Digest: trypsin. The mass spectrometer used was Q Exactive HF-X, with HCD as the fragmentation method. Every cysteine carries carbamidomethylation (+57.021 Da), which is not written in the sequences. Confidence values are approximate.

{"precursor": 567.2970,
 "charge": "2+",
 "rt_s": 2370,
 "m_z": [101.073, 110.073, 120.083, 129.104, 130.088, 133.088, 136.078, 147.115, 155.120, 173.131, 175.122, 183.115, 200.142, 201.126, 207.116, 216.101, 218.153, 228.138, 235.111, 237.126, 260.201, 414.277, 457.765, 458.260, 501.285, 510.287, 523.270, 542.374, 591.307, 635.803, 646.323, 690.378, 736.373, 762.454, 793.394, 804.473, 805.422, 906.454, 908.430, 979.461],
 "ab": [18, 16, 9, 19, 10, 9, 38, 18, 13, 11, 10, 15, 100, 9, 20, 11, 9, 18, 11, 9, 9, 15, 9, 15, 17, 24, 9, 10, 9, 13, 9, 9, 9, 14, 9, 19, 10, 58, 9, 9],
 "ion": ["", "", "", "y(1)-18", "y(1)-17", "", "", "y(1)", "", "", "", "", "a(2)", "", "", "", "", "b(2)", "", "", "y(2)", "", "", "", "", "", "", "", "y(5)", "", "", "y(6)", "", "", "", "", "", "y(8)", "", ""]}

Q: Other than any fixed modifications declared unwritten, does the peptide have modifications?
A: No modification to report.

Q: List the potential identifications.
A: NITDVDSEIK
Probability: 99%

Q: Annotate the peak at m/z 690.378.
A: The peak at m/z 690.378 is y(6): the last 6 residues (VDSEIK), charge 1+.